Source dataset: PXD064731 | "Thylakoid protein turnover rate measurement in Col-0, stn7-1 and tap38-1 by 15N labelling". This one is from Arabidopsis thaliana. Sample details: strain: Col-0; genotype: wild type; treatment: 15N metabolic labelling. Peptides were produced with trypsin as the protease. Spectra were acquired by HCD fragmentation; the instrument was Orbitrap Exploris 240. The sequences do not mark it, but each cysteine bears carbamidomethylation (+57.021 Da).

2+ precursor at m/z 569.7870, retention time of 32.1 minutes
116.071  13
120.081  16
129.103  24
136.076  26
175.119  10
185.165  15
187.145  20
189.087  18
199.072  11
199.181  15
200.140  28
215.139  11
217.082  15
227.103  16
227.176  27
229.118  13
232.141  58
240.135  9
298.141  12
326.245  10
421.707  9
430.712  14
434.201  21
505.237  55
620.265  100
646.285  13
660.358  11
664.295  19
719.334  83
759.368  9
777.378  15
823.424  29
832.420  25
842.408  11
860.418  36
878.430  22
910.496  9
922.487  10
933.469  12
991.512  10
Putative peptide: DTVYEEALAK (90%)
Modifications: none
Calculated mass: 1137.5554 Da
Precursor error: +3.6 ppm
Matched intensity: 21%
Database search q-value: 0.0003
Precursor neutral mass: 1137.559 Da
Peak labels: 129.103 -> y1-18 | 136.076 -> imm Y | 189.087 -> a2 | 199.072 -> b2-18 | 200.140 -> y2-18 | 217.082 -> b2 | 298.141 -> b3-18 | 660.358 -> y6 | 823.424 -> y7 | 922.487 -> y8